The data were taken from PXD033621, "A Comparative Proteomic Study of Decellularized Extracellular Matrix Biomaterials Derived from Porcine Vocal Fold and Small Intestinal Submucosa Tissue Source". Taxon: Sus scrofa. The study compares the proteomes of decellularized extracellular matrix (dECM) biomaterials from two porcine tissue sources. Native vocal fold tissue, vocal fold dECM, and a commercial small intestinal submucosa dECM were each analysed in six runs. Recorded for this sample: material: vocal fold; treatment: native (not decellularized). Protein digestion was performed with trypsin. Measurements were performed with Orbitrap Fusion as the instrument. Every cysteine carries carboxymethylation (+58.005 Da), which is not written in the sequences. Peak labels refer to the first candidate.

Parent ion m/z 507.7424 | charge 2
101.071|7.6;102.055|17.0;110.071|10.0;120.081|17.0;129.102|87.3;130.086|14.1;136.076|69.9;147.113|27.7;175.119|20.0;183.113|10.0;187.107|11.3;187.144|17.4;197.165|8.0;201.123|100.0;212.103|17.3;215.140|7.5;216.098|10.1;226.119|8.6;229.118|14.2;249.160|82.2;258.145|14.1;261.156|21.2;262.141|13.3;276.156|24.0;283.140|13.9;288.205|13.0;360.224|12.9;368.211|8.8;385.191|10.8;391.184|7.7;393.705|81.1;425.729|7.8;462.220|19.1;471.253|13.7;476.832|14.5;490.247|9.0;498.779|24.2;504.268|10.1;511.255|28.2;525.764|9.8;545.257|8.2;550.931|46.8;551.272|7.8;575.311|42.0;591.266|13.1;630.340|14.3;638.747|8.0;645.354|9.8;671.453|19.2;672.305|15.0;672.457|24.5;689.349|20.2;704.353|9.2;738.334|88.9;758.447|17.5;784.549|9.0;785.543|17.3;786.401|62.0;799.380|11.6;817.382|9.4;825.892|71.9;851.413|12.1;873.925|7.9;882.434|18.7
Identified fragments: 147.113: y_1 | 262.141: y_2 | 391.184: y_3 | 462.220: y_4 | 591.266: y_5 | 738.334: y_6 | 851.413: y_7 | 129.102: y_1-H2O | 130.086: y_1-NH3 | 249.160: a_2 | 102.055: imm. E | 120.081: imm. F | 136.076: imm. Y
Plausible peptides:
#1 YIFEAEDK, 99%
Formula: C47H67N9O16; Theoretical neutral mass: 1013.4706 Da; Matched intensity: 32%; Bonds covered: 7 of 7; Measured neutral mass: 1013.470 Da; Residues the ladder does not order: none